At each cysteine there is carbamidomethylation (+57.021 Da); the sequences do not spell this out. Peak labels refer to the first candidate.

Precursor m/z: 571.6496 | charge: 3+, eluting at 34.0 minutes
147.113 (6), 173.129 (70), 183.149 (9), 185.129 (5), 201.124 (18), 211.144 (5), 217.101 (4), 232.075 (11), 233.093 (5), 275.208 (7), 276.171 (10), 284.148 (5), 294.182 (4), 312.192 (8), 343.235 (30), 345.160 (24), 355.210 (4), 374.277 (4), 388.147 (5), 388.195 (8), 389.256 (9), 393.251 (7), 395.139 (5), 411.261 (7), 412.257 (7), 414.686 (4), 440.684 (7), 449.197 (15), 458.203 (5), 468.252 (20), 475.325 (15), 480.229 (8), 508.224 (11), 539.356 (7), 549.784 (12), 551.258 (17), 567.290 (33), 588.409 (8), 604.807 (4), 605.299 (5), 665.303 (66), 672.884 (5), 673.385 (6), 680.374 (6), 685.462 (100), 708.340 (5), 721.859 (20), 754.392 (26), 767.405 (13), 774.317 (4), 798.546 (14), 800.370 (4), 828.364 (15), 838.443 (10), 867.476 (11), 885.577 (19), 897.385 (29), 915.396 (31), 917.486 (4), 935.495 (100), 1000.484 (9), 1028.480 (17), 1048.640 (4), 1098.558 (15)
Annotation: 147.113 -> y(1)+ | 275.208 -> y(2)+ | 374.277 -> y(3)+ | 475.325 -> y(4)+ | 588.409 -> y(5)+ | 685.462 -> y(6)+ | 343.235 -> y(6)++ | 798.546 -> y(7)+ | 885.577 -> y(8)+ | 1048.640 -> y(9)+ | 388.195 -> b(3)+ | 551.258 -> b(4)+ | 665.303 -> b(5)+ | 828.364 -> b(6)+ | 414.686 -> b(6)++ | 915.396 -> b(7)+ | 458.203 -> b(7)++ | 1028.480 -> b(8)+ | 897.385 -> b(7)-H2O+ | 449.197 -> b(7)-H2O++ | 800.370 -> a(6)+ | 1000.484 -> a(8)+ | 173.129 -> SL-CO internal | 183.149 -> LP-CO internal | 201.124 -> SL internal | 211.144 -> LP internal | 294.182 -> PIT-H2O internal | 312.192 -> PIT internal | 411.261 -> SLPI internal | 539.356 -> PITVK internal
Suggested sequence: (+43.01)-RSTYNYSLPITVKK [0.80] or something else [0.20]
Observed mass: 1711.927 Da

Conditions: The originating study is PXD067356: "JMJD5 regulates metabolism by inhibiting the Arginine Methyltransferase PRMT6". Species in the dataset: Homo sapiens and Mus musculus. The sample: genotype: JMJD5 wild type. Proteins were cut into peptides with trypsin. Precursors were fragmented using HCD; instrument: Orbitrap Fusion Lumos.